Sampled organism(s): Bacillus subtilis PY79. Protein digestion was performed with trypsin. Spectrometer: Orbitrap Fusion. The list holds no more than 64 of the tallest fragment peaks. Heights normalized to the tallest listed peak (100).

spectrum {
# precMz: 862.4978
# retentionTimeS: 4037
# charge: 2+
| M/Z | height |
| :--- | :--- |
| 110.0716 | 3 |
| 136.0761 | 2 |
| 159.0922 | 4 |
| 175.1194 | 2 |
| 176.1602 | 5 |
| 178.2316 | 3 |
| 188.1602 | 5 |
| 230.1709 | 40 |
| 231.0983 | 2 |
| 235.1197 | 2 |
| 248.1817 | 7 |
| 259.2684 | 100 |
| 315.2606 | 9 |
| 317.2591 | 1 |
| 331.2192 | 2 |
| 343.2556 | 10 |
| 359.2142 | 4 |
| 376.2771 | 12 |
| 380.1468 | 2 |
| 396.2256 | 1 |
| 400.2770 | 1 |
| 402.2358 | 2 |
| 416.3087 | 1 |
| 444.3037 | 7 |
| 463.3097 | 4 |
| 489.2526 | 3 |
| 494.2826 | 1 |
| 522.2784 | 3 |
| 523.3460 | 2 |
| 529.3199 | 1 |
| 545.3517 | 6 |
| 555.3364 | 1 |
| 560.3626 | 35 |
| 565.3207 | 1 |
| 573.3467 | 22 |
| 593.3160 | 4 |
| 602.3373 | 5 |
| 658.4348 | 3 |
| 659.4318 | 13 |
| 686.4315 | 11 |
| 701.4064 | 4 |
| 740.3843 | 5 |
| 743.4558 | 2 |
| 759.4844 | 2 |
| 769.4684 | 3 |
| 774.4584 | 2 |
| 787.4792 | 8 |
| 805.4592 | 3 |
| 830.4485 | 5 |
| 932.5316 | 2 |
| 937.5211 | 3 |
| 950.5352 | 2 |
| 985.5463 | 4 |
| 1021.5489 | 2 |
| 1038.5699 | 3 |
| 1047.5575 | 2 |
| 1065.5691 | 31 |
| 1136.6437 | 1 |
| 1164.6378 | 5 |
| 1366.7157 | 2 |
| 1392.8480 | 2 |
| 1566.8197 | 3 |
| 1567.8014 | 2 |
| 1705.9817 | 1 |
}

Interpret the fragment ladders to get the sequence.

A precursor at m/z 862.4978 with charge 2+ means a neutral mass of 1722.981 Da.

Series: y; read from: C-terminus; start: water plus a proton (19.018):
y1 376.2771: +357.2593 = K(+229.16)
y2 463.3097: +87.0326 = S
y3 560.3626: +97.0529 = P
y4 659.4318: +99.0692 = V
y5 774.4584: +115.0266 = D
y6 937.5211: +163.0627 = Y
y7 1038.5699: +101.0488 = T
What is left from the last y ion to MH+: 685.42 = a gap, not read here

b ions: N-terminus first, starting mass one proton (1.007):
b1 343.2556: +342.2483 = L/I with the terminal +229.16
b2 444.3037: +101.0481 = T
b3 573.3467: +129.0430 = E
b4 686.4315: +113.0848 = L/I
b5 787.4792: +101.0477 = T
b6 950.5352: +163.0560 = Y
b7 1065.5691: +115.0339 = D
b8 1164.6378: +99.0687 = V
Between the last b ion and the whole peptide (MH+ - H2O): 541.34 = a gap, not read here

[+229.1629]-LTELTYDVPSK[+229.1629] is the matched peptide, and its calculated mass is 1722.981 Da. The steps do not tell L from I, so the letters chosen there are not shown by the ladders.

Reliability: 99%
Ions assigned: y1 376.2771; y2 463.3097; y3 560.3626; y4 659.4318; y5 774.4584; y6 937.5211; y7 1038.5699; b1 343.2556; b2 444.3037; b3 573.3467; b4 686.4315; b5 787.4792; b6 950.5352; b7 1065.5691; b8 1164.6378; y7-NH3 1021.5489; b3-H2O 555.3364; b5-H2O 769.4684; b6-H2O 932.5316; b7-H2O 1047.5575; a1 315.2606; a2 416.3087; a3 545.3517; a4 658.4348; a5 759.4844; a8 1136.6437; int TE 231.0983; int TYD 380.1468; imm(Y) 136.0761; tag ion 230.1709
Probably mixed in: [+229.1629]-EYAFPIANINTSR, 2+, precursor 862.96. Ions: y1 175.1194; b2 522.2784; b3 593.3160; b4 740.3843; y9 985.5463; y12 1366.7157